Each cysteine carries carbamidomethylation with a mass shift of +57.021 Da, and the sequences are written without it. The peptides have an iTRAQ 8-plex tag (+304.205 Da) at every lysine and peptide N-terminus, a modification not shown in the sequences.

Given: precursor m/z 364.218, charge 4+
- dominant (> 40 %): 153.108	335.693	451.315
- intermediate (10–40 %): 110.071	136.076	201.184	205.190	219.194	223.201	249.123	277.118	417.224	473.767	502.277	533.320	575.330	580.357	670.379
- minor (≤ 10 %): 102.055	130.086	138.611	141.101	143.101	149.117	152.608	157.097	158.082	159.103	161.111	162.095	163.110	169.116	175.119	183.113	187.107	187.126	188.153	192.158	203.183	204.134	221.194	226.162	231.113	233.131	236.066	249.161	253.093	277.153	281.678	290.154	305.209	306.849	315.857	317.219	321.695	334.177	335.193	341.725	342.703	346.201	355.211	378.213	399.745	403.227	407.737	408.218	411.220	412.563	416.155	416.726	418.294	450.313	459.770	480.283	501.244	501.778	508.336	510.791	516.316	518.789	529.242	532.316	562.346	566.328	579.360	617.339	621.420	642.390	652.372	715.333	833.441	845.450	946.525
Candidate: IDHYLGK, high, 98%
Chemical formula: C53[13C]14H108N16[15N]2O17 | Matched intensity: 40% | Cleavages seen: 6 of 6 | Protein match: glucose-6-phosphate dehydrogenase (NADP(+)) (PTTT1_LOCUS6540, A0A8J9SF51) | Location: 208-214 | Organism: Phaeodactylum tricornutum | Observed mass: 1452.843 Da
Assigned peaks:
110.071,imm(H)
136.076,imm(Y)
226.162,y1 2+
305.209,whole tag
334.177,internal YLG
335.693,b3 2+
408.218,b4-H2O 2+
416.155,internal DHY
417.224,b4 2+
418.294,b1
451.315,y1
473.767,b5 2+
502.277,b6 2+
508.336,y2
518.789,y6 2+
533.320,b2
621.420,y3
642.390,a3
652.372,b3-H2O
670.379,b3
833.441,b4
946.525,b5

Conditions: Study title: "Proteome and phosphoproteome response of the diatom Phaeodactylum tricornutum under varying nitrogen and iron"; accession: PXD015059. The sample was obtained from Phaeodactylum tricornutum. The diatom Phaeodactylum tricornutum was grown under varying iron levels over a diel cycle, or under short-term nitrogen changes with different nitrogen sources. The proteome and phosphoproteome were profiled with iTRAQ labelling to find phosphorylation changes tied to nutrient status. Sample conditions: material: cells. Enzyme: trypsin. MS/MS acquired on LTQ Orbitrap Velos.